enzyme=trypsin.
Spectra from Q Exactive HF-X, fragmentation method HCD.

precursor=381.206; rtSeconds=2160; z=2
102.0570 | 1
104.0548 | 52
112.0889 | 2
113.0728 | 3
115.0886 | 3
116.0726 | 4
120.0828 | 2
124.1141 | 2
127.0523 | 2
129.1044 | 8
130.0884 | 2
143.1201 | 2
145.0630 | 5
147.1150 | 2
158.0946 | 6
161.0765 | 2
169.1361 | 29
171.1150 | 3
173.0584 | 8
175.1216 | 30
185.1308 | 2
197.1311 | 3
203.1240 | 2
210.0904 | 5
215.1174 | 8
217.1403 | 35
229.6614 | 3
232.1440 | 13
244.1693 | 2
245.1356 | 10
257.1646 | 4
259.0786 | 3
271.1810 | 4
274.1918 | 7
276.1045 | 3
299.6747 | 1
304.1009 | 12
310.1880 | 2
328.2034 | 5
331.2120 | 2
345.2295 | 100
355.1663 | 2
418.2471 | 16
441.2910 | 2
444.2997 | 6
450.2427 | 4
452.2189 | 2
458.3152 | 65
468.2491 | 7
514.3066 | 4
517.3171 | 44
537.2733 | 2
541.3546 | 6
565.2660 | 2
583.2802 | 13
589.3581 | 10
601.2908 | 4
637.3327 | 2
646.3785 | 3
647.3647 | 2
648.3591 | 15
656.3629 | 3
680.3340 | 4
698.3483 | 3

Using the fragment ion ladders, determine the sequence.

The neutral mass calculated from the precursor m/z 381.206 and charge 2+ is 760.397 Da.

y ions, from the C-terminus, starting at water plus a proton (19.018):
y1 175.1216: +156.1038 = R
y2 274.1918: +99.0702 = V
y3 345.2295: +71.0377 = A
y4 458.3152: +113.0857 = L/I
y5 589.3581: +131.0429 = M
y6 646.3785: +57.0204 = G
From the last y ion up to MH+: 115.03 = D

From a start of one proton (1.007), the b ions read from the N-terminal end:
b2 173.0584: +172.0511 = perhaps D + G (order unknown)
b3 304.1009: +131.0425 = M

The spectrum matches DGMIAVR, whose calculated mass is 760.390 Da. The masses do not tell L from I, so that choice is not read from the ladders.

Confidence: almost certain, 99%
Identified fragments: 345.2295 y3; 458.3152 y4; 104.0548 imm. M; 217.1403 int(MI-CO); 175.1216 y1; 304.1009 b3; 589.3581 y5; 245.1356 int(MI); 173.0584 b2; 274.1918 y2; 158.0946 y1-NH3; 145.0630 a2; 328.2034 y3-NH3; 257.1646 y2-NH3; 276.1045 a3; 171.1150 int(AV); 646.3785 y6; 229.6614 y4++; 185.1308 int(IA); 441.2910 y4-NH3; 112.0889 imm. R-NH3; 143.1201 int(AV-CO)
Probable second peptide in the scan: EDKLDPVIGR, 3+, precursor 381.22. Ions: 232.1440 y2; 444.2997 y4; 541.3546 y5; 601.2908 b5; 698.3483 b6